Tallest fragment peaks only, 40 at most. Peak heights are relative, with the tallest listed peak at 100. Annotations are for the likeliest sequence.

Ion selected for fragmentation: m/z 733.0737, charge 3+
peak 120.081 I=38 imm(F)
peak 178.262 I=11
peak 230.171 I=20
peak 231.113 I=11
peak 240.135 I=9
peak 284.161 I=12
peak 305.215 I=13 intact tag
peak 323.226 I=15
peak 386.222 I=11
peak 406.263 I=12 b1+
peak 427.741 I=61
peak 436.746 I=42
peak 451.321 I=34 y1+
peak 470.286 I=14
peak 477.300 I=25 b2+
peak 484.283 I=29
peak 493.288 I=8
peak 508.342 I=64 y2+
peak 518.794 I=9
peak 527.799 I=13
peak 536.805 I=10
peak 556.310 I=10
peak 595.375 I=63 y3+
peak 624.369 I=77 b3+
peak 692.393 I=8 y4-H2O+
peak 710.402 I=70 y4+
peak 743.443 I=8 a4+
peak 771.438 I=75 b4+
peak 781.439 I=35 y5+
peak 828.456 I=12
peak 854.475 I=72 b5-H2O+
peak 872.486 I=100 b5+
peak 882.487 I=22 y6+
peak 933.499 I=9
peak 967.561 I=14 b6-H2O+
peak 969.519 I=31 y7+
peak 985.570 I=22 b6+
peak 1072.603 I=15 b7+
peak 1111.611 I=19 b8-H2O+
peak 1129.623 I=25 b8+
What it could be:
* (+304.21)-TAFFTISGVSTADSGK(+304.21) | 99%
Calculated mass: 2196.1923 Da
Precursor mass error: +3.1 ppm
Matched intensity: 73%
Cleavages seen: 15 of 15
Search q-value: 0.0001
Source protein: Myomesin-1 (Myom1, Q62234)
Residues: 1610-1625
Taxon: Mus musculus

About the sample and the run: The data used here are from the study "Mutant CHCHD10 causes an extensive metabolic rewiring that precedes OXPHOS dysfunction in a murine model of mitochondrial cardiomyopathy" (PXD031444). Source species: Mus musculus. Enzymatic digestion was performed using trypsin. Measured on Orbitrap Fusion Lumos (HCD).